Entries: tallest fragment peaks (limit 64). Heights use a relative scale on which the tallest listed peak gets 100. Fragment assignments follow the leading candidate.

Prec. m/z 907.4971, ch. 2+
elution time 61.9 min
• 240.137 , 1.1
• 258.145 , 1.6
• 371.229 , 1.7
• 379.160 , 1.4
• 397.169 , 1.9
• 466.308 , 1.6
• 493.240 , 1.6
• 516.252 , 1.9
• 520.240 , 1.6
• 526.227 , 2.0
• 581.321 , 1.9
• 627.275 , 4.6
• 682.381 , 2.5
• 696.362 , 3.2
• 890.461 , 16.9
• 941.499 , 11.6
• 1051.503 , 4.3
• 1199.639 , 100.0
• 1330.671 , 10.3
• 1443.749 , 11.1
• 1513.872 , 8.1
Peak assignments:
1199.639	y12
1330.671	y13 +M
1443.749	y14 +L
258.145	b3 +GTV
371.229	b4 +L
240.137	b3-18
466.308	b5-18
Call: GTVLLMPNGSSIITSAPR (low)

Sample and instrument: Sample organism: Chlamydomonas reinhardtii. Experimental condition: material: cells, membrane-enriched pellet; treatment: UV-B; time: 16 h; medium: High Salt Medium. Proteolytic enzyme: trypsin. Note that the instrument was Q Exactive HF.